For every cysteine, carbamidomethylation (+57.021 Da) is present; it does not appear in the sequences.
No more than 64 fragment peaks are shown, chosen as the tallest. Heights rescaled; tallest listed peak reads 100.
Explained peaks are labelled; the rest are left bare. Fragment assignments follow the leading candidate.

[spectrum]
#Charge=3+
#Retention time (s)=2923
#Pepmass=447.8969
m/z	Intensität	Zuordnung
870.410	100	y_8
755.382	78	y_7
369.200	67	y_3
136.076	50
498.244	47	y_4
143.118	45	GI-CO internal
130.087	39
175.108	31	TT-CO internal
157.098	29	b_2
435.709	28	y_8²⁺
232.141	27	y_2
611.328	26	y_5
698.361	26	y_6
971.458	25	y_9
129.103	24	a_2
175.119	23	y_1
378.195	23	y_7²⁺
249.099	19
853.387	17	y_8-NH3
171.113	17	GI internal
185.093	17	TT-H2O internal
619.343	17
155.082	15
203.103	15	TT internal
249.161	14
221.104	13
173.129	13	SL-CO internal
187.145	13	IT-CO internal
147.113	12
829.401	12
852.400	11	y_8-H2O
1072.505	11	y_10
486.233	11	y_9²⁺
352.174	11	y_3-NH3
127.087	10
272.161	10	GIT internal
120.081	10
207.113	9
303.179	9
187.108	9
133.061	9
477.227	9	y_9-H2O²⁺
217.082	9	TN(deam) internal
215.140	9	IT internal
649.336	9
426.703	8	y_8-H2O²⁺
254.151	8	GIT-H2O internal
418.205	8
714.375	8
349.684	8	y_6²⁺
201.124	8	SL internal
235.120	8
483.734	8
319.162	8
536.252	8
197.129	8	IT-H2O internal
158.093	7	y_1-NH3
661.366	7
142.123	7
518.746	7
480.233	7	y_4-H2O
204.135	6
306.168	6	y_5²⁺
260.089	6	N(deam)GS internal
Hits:
1. VGITTN(deam)GSLEHGR (confidence 99%)
PTMs: deamidation on N6; Calculated monoisotopic mass: 1340.6684 Da; Precursor mass error: +0.3 ppm; Backbone bonds with an ion: 11 of 12; Source protein: SpoIID/LytB domain protein (HMPREF0397_1364, D5RDS9); Location: 303-315

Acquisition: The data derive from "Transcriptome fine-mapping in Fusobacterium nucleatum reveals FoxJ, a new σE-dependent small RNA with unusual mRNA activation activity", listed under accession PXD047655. This sample is of Fusobacterium nucleatum subsp. nucleatum ATCC 23726 origin. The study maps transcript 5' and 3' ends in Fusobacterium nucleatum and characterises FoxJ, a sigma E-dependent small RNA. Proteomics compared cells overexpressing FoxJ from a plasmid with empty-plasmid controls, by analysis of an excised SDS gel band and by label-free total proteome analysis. Experimental condition: strain: ATCC 23726; material: cells; genome: NZ_CP028109.1. Enzyme: trypsin. Fragment spectra were generated by HCD and measured on Orbitrap Fusion.